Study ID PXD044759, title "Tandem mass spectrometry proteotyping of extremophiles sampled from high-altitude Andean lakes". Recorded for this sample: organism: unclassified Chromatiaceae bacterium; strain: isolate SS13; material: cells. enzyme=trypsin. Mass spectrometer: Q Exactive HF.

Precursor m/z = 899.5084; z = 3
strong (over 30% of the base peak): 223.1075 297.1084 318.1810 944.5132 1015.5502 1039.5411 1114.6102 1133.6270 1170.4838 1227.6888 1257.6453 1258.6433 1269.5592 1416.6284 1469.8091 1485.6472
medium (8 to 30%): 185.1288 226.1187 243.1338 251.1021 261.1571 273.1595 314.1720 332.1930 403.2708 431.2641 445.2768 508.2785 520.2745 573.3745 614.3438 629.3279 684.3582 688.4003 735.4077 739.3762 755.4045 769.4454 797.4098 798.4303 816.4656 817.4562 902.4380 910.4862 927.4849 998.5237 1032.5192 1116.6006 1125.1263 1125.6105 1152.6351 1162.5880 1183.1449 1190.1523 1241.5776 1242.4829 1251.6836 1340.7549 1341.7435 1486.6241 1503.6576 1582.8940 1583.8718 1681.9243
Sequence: GLFLPVDRTDILELVAQQDKIANK - 0.99
Modifications: none | Chemical formula: C121H202N32O37 | Precursor mass error: +4.6 ppm | Share of listed intensity explained: 46% | Observed mass: 2695.503 Da | Order not shown by the fragments: G1-F3, P5-D10, N23-K24
Peak labels:
261.16 → y_2
332.19 → y_3
445.28 → y_4
573.37 → y_5
688.40 → y_6
816.47 → y_7
944.51 → y_8
1015.55 → y_9
508.28 → y_9 2+
1133.63 → y_20 2+
1190.15 → y_21 2+
318.18 → b_3
431.26 → b_4
1114.61 → b_10
1227.69 → b_11
614.34 → b_11 2+
1340.75 → b_12
1469.81 → b_13
735.41 → b_13 2+
1582.89 → b_14
1681.92 → b_15
1183.14 → b_21 2+
927.48 → y_8-NH3
998.52 → y_9-NH3
1125.13 → y_20-NH3 2+
403.27 → a_4
243.13 → int. LE
Apparently also in the isolation window: ALEMIDMHGGDVFSYD, charge 2, m/z 900.39; its peaks: b_2 185.13, y_2 297.11, b_3 314.17, y_11 1242.48, b_12 1269.56, b_13 1416.63, b_14 1503.66